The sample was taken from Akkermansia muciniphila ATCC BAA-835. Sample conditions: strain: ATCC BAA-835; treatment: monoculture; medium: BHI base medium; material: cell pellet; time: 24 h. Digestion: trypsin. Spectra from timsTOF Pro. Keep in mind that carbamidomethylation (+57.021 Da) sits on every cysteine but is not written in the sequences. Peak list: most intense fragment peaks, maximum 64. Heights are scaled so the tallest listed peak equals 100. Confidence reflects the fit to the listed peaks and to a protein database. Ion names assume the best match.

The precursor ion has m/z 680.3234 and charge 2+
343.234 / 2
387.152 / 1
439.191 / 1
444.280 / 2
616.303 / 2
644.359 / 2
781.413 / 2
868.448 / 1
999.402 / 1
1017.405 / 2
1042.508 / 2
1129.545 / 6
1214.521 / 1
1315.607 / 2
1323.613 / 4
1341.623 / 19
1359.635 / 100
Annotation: {"y3+": 343.234, "y4+": 444.280, "y6+": 644.359, "y7+": 781.413, "y8+": 868.448, "y10+": 1042.508, "y11+": 1129.545, "b10+": 1017.405, "b4-H2O+": 387.152, "b10-H2O+": 999.402, "precursor+": 1359.635}
Assignment: ETSSSSHAETPVK, strong, 90%
Modified residues: none; Calculated monoisotopic mass: 1358.6314 Da; From protein: PA14 domain-containing protein (Amuc_1246, B2URI6); Location: 79-91; Protein's organism: Akkermansia muciniphila; Residues the ladder does not order: E1-T2, A8-E9, P11-K13